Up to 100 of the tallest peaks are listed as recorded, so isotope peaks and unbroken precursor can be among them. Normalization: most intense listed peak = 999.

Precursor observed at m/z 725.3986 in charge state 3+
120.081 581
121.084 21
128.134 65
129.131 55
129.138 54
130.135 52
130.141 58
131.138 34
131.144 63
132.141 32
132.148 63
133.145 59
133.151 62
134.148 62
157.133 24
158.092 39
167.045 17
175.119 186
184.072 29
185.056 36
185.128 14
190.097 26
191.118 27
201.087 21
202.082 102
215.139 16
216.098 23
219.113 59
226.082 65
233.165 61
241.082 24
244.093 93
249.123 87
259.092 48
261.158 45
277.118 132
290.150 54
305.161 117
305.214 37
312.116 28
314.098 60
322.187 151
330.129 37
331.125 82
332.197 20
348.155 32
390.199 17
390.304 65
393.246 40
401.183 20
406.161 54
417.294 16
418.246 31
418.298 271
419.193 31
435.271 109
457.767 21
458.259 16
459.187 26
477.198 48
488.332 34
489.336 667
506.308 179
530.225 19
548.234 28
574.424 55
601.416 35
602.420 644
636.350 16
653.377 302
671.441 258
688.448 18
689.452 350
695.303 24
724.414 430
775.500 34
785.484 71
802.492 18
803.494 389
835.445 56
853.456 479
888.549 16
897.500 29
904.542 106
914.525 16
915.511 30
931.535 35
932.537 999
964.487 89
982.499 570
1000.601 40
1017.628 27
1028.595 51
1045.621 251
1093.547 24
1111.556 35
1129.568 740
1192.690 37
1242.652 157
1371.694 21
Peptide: [TMTpro]-IAISNELFEEAFAIFR
Reliability: very high
Alternatives: none found
Elemental formula: C96[13C]7H157N21[15N]2O28; Precursor mass error: -0.2 ppm; Matched intensity: 91%; Backbone bonds with an ion: 14 of 15; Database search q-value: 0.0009; Protein match: Clathrin heavy chain 1 (Cltc, P11442); Residues: 1058-1073; Organism: Rattus norvegicus; Observed mass: 2173.174 Da; Residues the ladder does not order: E10-A11
Assignments:
y1 175.119
y2 322.187
y3 435.271
y4 506.308
y5 653.377
y7 853.456
y8 982.499
y9 1129.568
y10 1242.652
y11 1371.694
b1 418.298
b2 489.336
b3 602.420
b4 689.452
b5 803.494
b6 932.537
b7 1045.621
b8 1192.690
y1-NH3 158.092
y2-NH3 305.161
y3-NH3 418.246
y5-NH3 636.350
y7-H2O 835.445
y8-H2O 964.487
y9-H2O 1111.556
b4-H2O 671.441
b5-H2O 785.484
b6-H2O 914.525
b6-NH3 915.511
b7-NH3 1028.595
a1 390.304
a3 574.424
a5 775.500
a6 904.542
a7 1017.628
internal-AI-CO 157.133
internal-SN-H2O 184.072
internal-AI 185.128
internal-AF-CO 191.118
internal-EA 201.087
internal-SN 202.082
internal-NE-CO 216.098
internal-AF 219.113
internal-NE-H2O 226.082
internal-LF-CO 233.165
internal-EE-H2O 241.082
internal-NE 244.093
internal-FE-CO 249.123
internal-EE 259.092
internal-LF 261.158
internal-FE 277.118
internal-AFA 290.150
internal-EEA-H2O 312.116
internal-EEA 330.129
internal-SNE 331.125
internal-FAI 332.197
internal-EAF 348.155
internal-ELF 390.199
internal-FEE 406.161
internal-EAFA 419.193
internal-FEEA 477.198
immonium F 120.081
intact tag 305.214
reporter 128.134
reporter 129.131
reporter 129.138
reporter 130.135
reporter 130.141
reporter 131.138
reporter 131.144
reporter 132.141
reporter 132.148
reporter 133.145
reporter 133.151
reporter 134.148
immonium F iso1 121.084

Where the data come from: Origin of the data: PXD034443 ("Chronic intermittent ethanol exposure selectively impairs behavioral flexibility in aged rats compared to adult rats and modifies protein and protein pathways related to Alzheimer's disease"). The origin of the sample is Rattus norvegicus. Enzyme: trypsin. What were the spectra measured on? Q Exactive HF.